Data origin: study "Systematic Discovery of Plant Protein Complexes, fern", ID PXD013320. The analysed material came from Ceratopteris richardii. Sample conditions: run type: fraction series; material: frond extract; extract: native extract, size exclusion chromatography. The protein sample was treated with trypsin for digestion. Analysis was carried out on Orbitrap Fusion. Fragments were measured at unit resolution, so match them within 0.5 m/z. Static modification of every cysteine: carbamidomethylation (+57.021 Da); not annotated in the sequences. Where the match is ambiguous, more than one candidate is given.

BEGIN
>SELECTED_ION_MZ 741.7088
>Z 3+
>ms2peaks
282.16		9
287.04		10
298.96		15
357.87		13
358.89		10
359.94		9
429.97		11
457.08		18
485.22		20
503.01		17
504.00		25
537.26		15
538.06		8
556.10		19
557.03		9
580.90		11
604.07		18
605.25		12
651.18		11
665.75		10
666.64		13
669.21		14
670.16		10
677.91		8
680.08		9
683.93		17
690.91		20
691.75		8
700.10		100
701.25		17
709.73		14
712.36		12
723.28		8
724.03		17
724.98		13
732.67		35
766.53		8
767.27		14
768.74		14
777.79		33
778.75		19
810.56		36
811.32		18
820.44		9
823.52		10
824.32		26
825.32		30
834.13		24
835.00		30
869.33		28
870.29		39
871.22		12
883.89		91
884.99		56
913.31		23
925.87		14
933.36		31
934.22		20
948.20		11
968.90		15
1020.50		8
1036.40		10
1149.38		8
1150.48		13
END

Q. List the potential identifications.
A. [+42.0106]-MLAVFSDSVAHGPEALASPGPK (almost certain, 99%)

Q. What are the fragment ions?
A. b2 (287.04) | b3 (357.87) | b4 (457.08) | y5 (485.22) | y6 (556.10) | y6 M+1 (557.03) | y12^2 (580.90) | b5 (604.07) | y7-18 (651.18) | y14^2 (665.75) | y7 (669.21) | b13^2 (677.91) | y8-17 (723.28) | b15^2 (777.79) | y17^2 (810.56) | y9 (869.33) | b17^2 (870.29) | y18^2 (883.89) | b18^2 (913.31) | y19^2 (933.36) | y20^2 (968.90)

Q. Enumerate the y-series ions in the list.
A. y5, y6, y7, y9, y12, y14, y17, y18, y19 and y20.

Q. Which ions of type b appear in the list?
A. b2, b3, b4, b5, b13, b15, b17 and b18.

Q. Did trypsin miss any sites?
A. None were missed.

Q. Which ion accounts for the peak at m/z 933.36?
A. The ion y19^2 gives the peak at m/z 933.36; it corresponds to the last 19 residues (VFSDSVAHGPEALASPGPK), charge 2+.